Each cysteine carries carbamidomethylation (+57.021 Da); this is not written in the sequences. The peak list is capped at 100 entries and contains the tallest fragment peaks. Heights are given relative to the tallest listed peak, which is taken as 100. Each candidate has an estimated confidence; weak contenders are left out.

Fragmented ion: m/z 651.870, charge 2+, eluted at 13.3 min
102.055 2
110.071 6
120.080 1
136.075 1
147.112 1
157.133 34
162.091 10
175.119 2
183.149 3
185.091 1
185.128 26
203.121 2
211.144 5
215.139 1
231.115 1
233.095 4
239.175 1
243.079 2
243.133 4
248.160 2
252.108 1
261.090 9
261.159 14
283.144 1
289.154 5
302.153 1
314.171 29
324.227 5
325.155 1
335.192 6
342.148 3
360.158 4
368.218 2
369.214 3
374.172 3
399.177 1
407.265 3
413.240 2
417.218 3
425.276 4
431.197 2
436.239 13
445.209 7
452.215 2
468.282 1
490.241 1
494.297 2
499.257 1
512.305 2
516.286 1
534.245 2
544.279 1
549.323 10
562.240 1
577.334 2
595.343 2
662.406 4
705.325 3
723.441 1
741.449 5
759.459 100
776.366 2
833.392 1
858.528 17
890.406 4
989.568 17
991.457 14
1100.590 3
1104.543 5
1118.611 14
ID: ALEMVPLLTSTK
Assignment confidence: very strong
PTMs: none | Calculated mass: 1301.7265 Da | Explained intensity: 77% | Observed mass: 1301.725 Da
Ions assigned: y(1) at 147.112, y(2) at 248.160, y(3) at 335.192, y(4) at 436.239, y(5) at 549.323, y(6) at 662.406, y(7) at 759.459, y(8) at 858.528, y(9) at 989.568, y(10) at 1118.611, b(2) at 185.128, b(3) at 314.171, b(4) at 445.209, b(5) at 544.279, y(7)-H2O at 741.449, y(10)-H2O at 1100.590, a(2) at 157.133, a(4) at 417.218, a(5) at 516.286, internal PL-CO at 183.149, internal MV-CO at 203.121, internal PL at 211.144, internal LT at 215.139, internal MV at 231.115, internal EM-CO at 233.095, internal EM-H2O at 243.079, internal LE at 243.133, internal EM at 261.090, internal PLL at 324.227, internal EMV-H2O at 342.148, internal EMV at 360.158, internal LEM at 374.172, internal PLLT at 425.276, internal PLLTS at 512.305, Imm-E at 102.055

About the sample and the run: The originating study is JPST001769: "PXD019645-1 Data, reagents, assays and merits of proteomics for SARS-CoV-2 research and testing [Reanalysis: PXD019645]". Digestion protease: trypsin. Instrument of acquisition: Orbitrap Fusion Lumos.